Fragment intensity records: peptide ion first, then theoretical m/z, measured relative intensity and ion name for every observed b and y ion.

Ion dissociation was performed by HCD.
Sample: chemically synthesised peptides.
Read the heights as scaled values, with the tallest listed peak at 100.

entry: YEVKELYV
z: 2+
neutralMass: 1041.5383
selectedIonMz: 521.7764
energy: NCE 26
peaks:
  - [925.467, 89, "b7"]
  - [879.482, 32, "y7"]
  - [762.403, 100, "b6"]
  - [750.440, 100, "y6"]
  - [651.371, 22, "y5"]
  - [520.277, 12, "b4"]
  - [392.182, 18, "b3"]
  - [293.113, 83, "b2"]
  - [281.150, 48, "y2"]
  - [118.086, 77, "y1"]

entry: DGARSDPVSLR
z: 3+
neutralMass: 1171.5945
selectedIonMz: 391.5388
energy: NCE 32
peaks:
  - [773.415, 1, "y7"]
  - [699.306, 19, "b7"]
  - [602.253, 59, "b6"]
  - [571.356, 19, "y5"]
  - [529.291, 5, "y10^2+"]
  - [500.780, 5, "y9^2+"]
  - [487.226, 22, "b5"]
  - [474.303, 22, "y4"]
  - [465.262, 2, "y8^2+"]
  - [400.194, 3, "b4"]
  - [375.235, 100, "y3"]
  - [350.156, 3, "b7^2+"]
  - [301.630, 4, "b6^2+"]
  - [288.203, 9, "y2"]
  - [286.182, 7, "y5^2+"]
  - [175.119, 37, "y1"]
  - [173.056, 4, "b2"]

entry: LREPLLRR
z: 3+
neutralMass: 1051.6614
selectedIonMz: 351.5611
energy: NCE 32
peaks:
  - [722.456, 5, "b6"]
  - [654.441, 7, "y5"]
  - [609.372, 21, "b5"]
  - [557.388, 4, "y4"]
  - [496.288, 23, "b4"]
  - [470.296, 1, "y7^2+"]
  - [444.304, 10, "y3"]
  - [439.782, 4, "b7^2+"]
  - [399.235, 74, "b3"]
  - [392.245, 24, "y6^2+"]
  - [331.220, 3, "y2"]
  - [327.724, 82, "y5^2+"]
  - [305.190, 1, "b5^2+"]
  - [279.198, 2, "y4^2+"]
  - [270.192, 28, "b2"]
  - [248.648, 8, "b4^2+"]
  - [222.656, 4, "y3^2+"]
  - [200.121, 8, "b3^2+"]
  - [175.119, 100, "y1"]
  - [166.114, 1, "y2^2+"]

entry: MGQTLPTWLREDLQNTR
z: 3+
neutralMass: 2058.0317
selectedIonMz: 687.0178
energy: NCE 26
peaks:
  - [964.503, 18, "y16^2+"]
  - [935.992, 6, "y15^2+"]
  - [871.963, 34, "y14^2+"]
  - [821.439, 18, "y13^2+"]
  - [764.897, 100, "y12^2+"]
  - [716.371, 2, "y11^2+"]
  - [665.847, 2, "y10^2+"]
  - [631.352, 2, "y5"]
  - [572.807, 2, "y9^2+"]
  - [531.260, 6, "b5"]
  - [418.175, 4, "b4"]
  - [317.128, 9, "b3"]
  - [189.069, 3, "b2"]

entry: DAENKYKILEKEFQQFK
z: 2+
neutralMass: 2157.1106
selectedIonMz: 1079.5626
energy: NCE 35
peaks:
  - [1437.810, 15, "y11"]
  - [1332.716, 4, "b11"]
  - [1309.715, 27, "y10"]
  - [1204.621, 14, "b10"]
  - [1196.631, 46, "y9"]
  - [1083.547, 30, "y8"]
  - [1075.578, 19, "b9"]
  - [1022.049, 14, "y16^2+"]
  - [1006.510, 11, "b16^2+"]
  - [986.531, 6, "y15^2+"]
  - [962.494, 35, "b8"]
  - [954.504, 40, "y7"]
  - [932.976, 14, "b15^2+"]
  - [922.009, 18, "y14^2+"]
  - [868.946, 12, "b14^2+"]
  - [864.988, 15, "y13^2+"]
  - [849.410, 24, "b7"]
  - [826.409, 40, "y6"]
  - [804.917, 7, "b13^2+"]
  - [800.940, 4, "y12^2+"]
  - [731.383, 8, "b12^2+"]
  - [721.315, 100, "b6"]
  - [719.409, 3, "y11^2+"]
  - [697.367, 58, "y5"]
  - [666.862, 3, "b11^2+"]
  - [558.252, 26, "b5"]
  - [550.298, 30, "y4"]
  - [430.157, 46, "b4"]
  - [422.240, 40, "y3"]
  - [316.114, 71, "b3"]
  - [294.181, 45, "y2"]
  - [187.071, 62, "b2"]
  - [147.113, 19, "y1"]

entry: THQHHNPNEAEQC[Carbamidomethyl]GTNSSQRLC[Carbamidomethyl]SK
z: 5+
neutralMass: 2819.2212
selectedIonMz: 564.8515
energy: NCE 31
peaks:
  - [965.483, 11, "y8"]
  - [878.451, 9, "y7"]
  - [763.346, 7, "y13^2+"]
  - [755.333, 45, "b6"]
  - [712.309, 19, "b12^2+"]
  - [699.317, 85, "y12^2+"]
  - [663.361, 5, "y5"]
  - [648.279, 65, "b11^2+"]
  - [641.290, 8, "b5"]
  - [619.301, 100, "y11^2+"]
  - [590.791, 27, "y10^2+"]
  - [583.758, 73, "b10^2+"]
  - [548.239, 95, "b9^2+"]
  - [540.267, 32, "y9^2+"]
  - [528.552, 6, "b13^3+"]
  - [504.231, 11, "b4"]
  - [483.718, 34, "b8^2+"]
  - [483.245, 17, "y8^2+"]
  - [439.729, 5, "y7^2+"]
  - [432.522, 7, "b11^3+"]
  - [394.175, 7, "y3"]
  - [378.170, 13, "b6^2+"]
  - [367.172, 5, "b3"]
  - [365.829, 15, "b9^3+"]
  - [239.114, 22, "b2"]
  - [234.145, 16, "y2"]
  - [147.113, 13, "y1"]

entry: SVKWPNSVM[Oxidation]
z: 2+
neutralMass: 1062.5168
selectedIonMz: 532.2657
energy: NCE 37
peaks:
  - [898.478, 1, "b8"]
  - [877.424, 8, "y7"]
  - [799.410, 4, "b7"]
  - [749.329, 5, "y6"]
  - [712.378, 8, "b6"]
  - [598.335, 1, "b5"]
  - [563.249, 24, "y5"]
  - [501.282, 24, "b4"]
  - [400.208, 1, "b7^2+"]
  - [356.692, 2, "b6^2+"]
  - [352.154, 2, "y3"]
  - [315.203, 4, "b3"]
  - [265.122, 13, "y2"]
  - [187.108, 12, "b2"]
  - [166.053, 100, "y1"]

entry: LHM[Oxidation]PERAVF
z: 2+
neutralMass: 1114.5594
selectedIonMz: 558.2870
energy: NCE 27
peaks:
  - [950.488, 3, "b8"]
  - [865.424, 89, "y7"]
  - [851.419, 3, "b7"]
  - [718.388, 100, "y6"]
  - [501.745, 65, "y8^2+"]
  - [492.293, 3, "y4"]
  - [475.747, 40, "b8^2+"]
  - [433.215, 3, "y7^2+"]
  - [426.213, 11, "b7^2+"]
  - [398.186, 40, "b3"]
  - [390.695, 2, "b6^2+"]
  - [265.155, 2, "y2"]
  - [251.150, 93, "b2"]
  - [166.086, 6, "y1"]

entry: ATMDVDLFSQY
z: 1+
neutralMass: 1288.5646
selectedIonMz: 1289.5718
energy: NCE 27
peaks:
  - [1108.498, 16, "b10"]
  - [980.439, 27, "b9"]
  - [893.407, 63, "b8"]
  - [772.351, 7, "y6"]
  - [746.339, 88, "b7"]
  - [633.255, 100, "b6"]
  - [544.240, 20, "y4"]
  - [518.228, 43, "b5"]
  - [419.159, 50, "b4"]
  - [397.172, 25, "y3"]
  - [310.140, 16, "y2"]
  - [173.092, 4, "b2"]

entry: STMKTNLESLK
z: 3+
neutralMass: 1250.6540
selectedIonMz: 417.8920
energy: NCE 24
peaks:
  - [932.541, 6, "y8"]
  - [804.446, 24, "y7"]
  - [776.397, 2, "b7"]
  - [703.398, 5, "y6"]
  - [663.313, 10, "b6"]
  - [589.356, 8, "y5"]
  - [582.818, 34, "y10^2+"]
  - [549.270, 1, "b5"]
  - [532.294, 100, "y9^2+"]
  - [476.271, 21, "y4"]
  - [466.774, 22, "y8^2+"]
  - [402.727, 1, "y7^2+"]
  - [347.229, 12, "y3"]
  - [332.160, 2, "b6^2+"]
  - [295.181, 2, "y5^2+"]
  - [260.197, 2, "y2"]
  - [189.087, 21, "b2"]
  - [147.113, 8, "y1"]

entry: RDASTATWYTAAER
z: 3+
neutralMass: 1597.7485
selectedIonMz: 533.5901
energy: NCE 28
peaks:
  - [1052.480, 5, "b9"]
  - [997.474, 4, "y8"]
  - [896.426, 18, "y7"]
  - [889.416, 40, "b8"]
  - [710.347, 84, "y6"]
  - [703.337, 71, "b7"]
  - [602.289, 36, "b6"]
  - [577.267, 4, "b10^2+"]
  - [547.283, 100, "y5"]
  - [531.252, 13, "b5"]
  - [526.743, 4, "b9^2+"]
  - [446.236, 38, "y4"]
  - [445.212, 4, "b8^2+"]
  - [375.199, 18, "y3"]
  - [355.677, 7, "y6^2+"]
  - [352.172, 5, "b7^2+"]
  - [274.145, 4, "y5^2+"]
  - [175.119, 15, "y1"]

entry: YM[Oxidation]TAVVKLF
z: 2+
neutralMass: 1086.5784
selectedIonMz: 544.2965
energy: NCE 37
peaks:
  - [777.487, 7, "y7"]
  - [681.328, 4, "b6"]
  - [676.439, 9, "y6"]
  - [605.402, 5, "y5"]
  - [582.259, 8, "b5"]
  - [506.334, 21, "y4"]
  - [483.191, 17, "b4"]
  - [412.154, 14, "b3"]
  - [407.265, 52, "y3"]
  - [311.106, 50, "b2"]
  - [279.170, 26, "y2"]
  - [166.086, 100, "y1"]